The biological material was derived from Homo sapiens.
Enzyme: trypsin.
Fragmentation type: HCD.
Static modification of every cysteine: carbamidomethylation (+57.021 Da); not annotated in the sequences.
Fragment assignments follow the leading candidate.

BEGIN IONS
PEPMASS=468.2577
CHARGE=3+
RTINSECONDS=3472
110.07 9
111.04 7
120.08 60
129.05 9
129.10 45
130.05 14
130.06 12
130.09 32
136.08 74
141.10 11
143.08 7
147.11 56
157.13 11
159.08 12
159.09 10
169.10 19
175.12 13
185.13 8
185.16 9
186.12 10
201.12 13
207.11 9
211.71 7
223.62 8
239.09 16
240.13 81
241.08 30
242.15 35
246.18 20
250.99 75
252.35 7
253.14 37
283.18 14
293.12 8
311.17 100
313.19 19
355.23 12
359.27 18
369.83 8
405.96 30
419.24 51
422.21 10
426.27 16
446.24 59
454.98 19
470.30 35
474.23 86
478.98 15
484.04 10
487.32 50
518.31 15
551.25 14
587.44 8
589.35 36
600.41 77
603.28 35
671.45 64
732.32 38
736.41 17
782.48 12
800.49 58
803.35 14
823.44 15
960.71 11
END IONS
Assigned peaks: 147.11 (y1 +K), 246.18 (y2 +V), 359.27 (y3 +L), 487.32 (y4 +Q), 600.41 (y5 +L), 671.45 (y6 +A), 800.49 (y7 +E), 169.10 (b2 +PA), 240.13 (b3 +A), 311.17 (b4 +A), 474.23 (b5 +Y), 603.28 (b6 +E), 732.32 (b7 +E), 803.35 (b8 +A), 129.10 (y1-H2O), 130.09 (y1-NH3), 470.30 (y4-NH3), 782.48 (y7-H2O), 141.10 (a2), 283.18 (a4), 446.24 (a5), 143.08 (internal AA), 157.13 (internal AL-CO), 185.13 (internal AL), 242.15 (internal LQ), 293.12 (internal YE), 313.19 (internal ALQ), 355.23 (internal LQL), 426.27 (internal ALQL), 136.08 (immonium Y)
Suggested sequence: PAAAYEEALQLVK - high, 99%
Formula: C64H103N15O20; Precursor error: +0.6 ppm; Share of listed intensity explained: 64%; Source protein: Mitoguardin 2 (MIGA2, Q7L4E1); Protein positions: 315-327; Taxon: Homo sapiens; Neutral mass: 1401.751 Da; Order not shown by the fragments: P1-A2